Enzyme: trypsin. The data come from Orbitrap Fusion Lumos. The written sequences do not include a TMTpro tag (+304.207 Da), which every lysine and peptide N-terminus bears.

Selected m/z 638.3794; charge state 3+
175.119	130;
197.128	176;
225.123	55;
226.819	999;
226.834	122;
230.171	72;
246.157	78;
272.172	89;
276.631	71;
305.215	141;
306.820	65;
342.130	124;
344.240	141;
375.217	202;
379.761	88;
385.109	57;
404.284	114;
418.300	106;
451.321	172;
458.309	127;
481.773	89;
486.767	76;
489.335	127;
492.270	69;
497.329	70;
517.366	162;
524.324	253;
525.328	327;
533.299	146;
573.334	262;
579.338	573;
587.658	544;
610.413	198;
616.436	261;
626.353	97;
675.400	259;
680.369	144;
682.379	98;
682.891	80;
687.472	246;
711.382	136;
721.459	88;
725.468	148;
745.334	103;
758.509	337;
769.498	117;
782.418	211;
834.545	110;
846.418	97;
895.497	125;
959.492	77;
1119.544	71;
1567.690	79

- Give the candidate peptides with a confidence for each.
  VIVAAPVIAELNM[+15.9949]PR
Posterior probability: 0.99

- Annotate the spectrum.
  b5 = 758.509, b3 = 616.436, b4 = 687.472, y7-CH4SO = 782.418, b2 = 517.366, intact tag = 305.215, y6-CH4SO = 711.382, y1 = 175.119, y8-CH4SO = 895.497, b1 = 404.284, y7 = 846.418, y2 = 272.172, y8 = 959.492